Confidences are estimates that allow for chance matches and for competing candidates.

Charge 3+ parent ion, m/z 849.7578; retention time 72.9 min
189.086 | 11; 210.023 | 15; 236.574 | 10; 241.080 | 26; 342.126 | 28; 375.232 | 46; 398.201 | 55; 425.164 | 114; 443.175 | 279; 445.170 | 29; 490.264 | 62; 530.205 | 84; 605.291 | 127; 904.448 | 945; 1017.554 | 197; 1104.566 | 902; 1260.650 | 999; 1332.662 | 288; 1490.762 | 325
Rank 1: (+42.01)-TDTTSPTAQLSAAGVSIWLDDLSR 90%
Mods: acetylation on the N-terminus
Formula: C109H175N29O41
Protein match: Transaldolase (tal, A0AAI8ZIP7)
Protein positions: 2-25
Species: Clavibacter nebraskensis
Precursor neutral mass: 2546.252 Da
Order not fixed by the main ion series: T1-A13, G14-V15, W18-L19, L22-R24
Assigned peaks:
189.086 | 11 [int. TS]; 210.023 | 15 [?]; 236.574 | 10 [?]; 241.080 | 26 [b2-H2O]; 342.126 | 28 [b3-H2O]; 375.232 | 46 [y3]; 398.201 | 55 [int. PTAQ]; 425.164 | 114 [?]; 443.175 | 279 [b4-H2O]; 445.170 | 29 [?]; 490.264 | 62 [y4]; 530.205 | 84 [b5-H2O]; 605.291 | 127 [y5]; 904.448 | 945 [y7]; 1017.554 | 197 [y8]; 1104.566 | 902 [y9]; 1260.650 | 999 [y11]; 1332.662 | 288 [?]; 1490.762 | 325 [?]

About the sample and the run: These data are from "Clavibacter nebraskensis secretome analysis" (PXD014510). Species of origin: Clavibacter nebraskensis NCPPB 2581. The sample: material: bacterial secretome; strain: DOAB232 (weakly aggressive); medium: tomato xylem sap (non-host). The proteins underwent trypsin digestion. Instrument = Q Exactive.